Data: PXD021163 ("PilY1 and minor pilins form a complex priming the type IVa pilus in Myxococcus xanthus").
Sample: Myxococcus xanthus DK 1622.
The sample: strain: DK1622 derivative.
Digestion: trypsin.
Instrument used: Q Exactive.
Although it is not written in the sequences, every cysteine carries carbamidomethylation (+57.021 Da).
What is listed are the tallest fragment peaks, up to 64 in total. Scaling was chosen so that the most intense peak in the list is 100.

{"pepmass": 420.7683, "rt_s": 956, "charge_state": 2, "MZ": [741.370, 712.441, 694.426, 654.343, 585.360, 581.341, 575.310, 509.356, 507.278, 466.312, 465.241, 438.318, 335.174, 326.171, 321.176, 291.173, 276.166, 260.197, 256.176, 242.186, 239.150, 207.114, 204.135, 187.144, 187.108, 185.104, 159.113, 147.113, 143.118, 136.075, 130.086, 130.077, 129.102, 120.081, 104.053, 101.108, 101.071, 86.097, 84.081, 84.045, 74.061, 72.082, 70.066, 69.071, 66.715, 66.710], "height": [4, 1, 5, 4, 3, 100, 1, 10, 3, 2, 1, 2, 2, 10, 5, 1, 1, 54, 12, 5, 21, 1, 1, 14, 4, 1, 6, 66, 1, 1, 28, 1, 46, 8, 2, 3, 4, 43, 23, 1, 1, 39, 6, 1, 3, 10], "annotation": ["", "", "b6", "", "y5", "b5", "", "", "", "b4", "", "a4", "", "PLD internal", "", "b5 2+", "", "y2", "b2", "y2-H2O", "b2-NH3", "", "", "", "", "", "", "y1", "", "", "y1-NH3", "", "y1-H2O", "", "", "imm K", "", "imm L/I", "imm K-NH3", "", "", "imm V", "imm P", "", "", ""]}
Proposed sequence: VRPLDIK
Confidence: very likely, 95%
PTMs: none
Calculated monoisotopic mass: 839.5229 Da
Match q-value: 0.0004
Neutral mass: 839.522 Da